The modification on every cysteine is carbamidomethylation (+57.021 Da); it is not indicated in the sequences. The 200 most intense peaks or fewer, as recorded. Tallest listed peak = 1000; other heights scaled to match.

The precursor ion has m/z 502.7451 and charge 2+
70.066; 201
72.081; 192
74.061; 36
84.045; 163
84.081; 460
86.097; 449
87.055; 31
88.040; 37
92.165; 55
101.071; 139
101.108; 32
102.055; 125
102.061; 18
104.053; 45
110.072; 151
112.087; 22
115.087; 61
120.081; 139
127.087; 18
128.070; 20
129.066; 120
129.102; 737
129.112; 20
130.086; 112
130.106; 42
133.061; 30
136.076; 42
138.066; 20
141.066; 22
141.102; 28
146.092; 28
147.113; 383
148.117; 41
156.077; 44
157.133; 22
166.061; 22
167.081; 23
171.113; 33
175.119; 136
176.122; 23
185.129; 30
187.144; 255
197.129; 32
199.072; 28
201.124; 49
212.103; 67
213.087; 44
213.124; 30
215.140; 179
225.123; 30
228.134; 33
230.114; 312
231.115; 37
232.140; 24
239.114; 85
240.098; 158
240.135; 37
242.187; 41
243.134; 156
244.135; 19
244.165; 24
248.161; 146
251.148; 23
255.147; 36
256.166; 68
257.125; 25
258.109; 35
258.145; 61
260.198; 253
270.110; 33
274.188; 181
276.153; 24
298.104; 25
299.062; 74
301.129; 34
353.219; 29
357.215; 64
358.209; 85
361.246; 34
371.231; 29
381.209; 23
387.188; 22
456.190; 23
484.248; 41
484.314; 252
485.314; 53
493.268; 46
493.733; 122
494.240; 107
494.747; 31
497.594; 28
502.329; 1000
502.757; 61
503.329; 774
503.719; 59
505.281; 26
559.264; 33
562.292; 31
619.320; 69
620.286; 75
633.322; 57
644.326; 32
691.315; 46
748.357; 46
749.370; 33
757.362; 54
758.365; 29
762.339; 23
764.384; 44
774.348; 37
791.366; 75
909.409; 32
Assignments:
- 133.061: y1 +N
- 230.114: y2 +P
- 358.209: y3 +K
- 505.281: y4 +F
- 619.320: y6 +GG
- 748.357: y7 +E
- 257.125: b2 +QQ
- 212.103: y2-H2O
- 213.087: y2-NH3
- 239.114: b2-H2O
- 240.098: b2-NH3
- 757.362: b7-H2O
- 101.071: a1
- 493.733: precursor-H2O++
- 70.066: imm P
- 84.045: imm E-H2O
- 84.081: imm K-NH3
- 87.055: imm N
- 101.108: imm K
- 102.055: imm E
- 120.081: imm F
- 231.115: y2 isotope
- 494.240: precursor-H2O++ isotope
- 758.365: b7-H2O isotope
Peptide: QQEGGFKPN (confidence 95%)
Calculated monoisotopic mass: 1003.4723 Da
Mass error: +3.3 ppm
Matched intensity: 24%
Cleavages seen: 6 of 8
From protein: Paraspeckle component 1 (Pspc1, Q8R326)
Observed mass: 1003.476 Da
Residues the ladder does not order: none

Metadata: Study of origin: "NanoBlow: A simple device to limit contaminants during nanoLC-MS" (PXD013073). Sample species: Mus musculus. Sample details: material: brain tryptic digest; dose: 100 ng peptide injected. Digestion: trypsin. How were the spectra acquired? On Q Exactive, using HCD.